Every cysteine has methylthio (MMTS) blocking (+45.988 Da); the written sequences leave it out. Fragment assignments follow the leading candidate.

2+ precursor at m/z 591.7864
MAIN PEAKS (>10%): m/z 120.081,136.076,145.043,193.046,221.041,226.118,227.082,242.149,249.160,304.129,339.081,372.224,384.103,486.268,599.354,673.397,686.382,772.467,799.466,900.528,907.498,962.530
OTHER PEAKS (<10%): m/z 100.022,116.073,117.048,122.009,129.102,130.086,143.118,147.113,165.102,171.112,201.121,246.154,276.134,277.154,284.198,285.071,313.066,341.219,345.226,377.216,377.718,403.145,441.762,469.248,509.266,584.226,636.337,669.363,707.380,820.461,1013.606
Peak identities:
129.102 y1-H2O
130.086 y1-NH3
136.076 immonium Y
147.113 y1
193.046 a2
221.041 b2
226.118 int(PQ)
249.160 int(YL-CO)
277.154 int(YL)
285.071 int(CY-CO)
313.066 int(CY)
372.224 y3
384.103 b3
486.268 y4
584.226 b5
599.354 y5
669.363 y6-NH3
686.382 y6
799.466 y7
962.530 y8
Proposed sequence: ACYLSINPQK
Confidence: near certain
Mods: only the fixed ones
Monoisotopic mass: 1181.5573 Da
Precursor error: +0.8 ppm
Share of listed intensity explained: 65%
Measured neutral mass: 1181.558 Da
Order taken from the database: A1-C2, P8-Q9

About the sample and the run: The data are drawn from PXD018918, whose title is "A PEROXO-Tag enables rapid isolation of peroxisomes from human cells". The sample is from Homo sapiens. The sample: strain: HEK293T; material: whole-cell lysate; extract: none (whole-cell digest); pool: Control-PEROXO and HA-PEROXO cells combined, high pH fractionated. Proteolysis: trypsin. These spectra were measured on Q Exactive HF-X.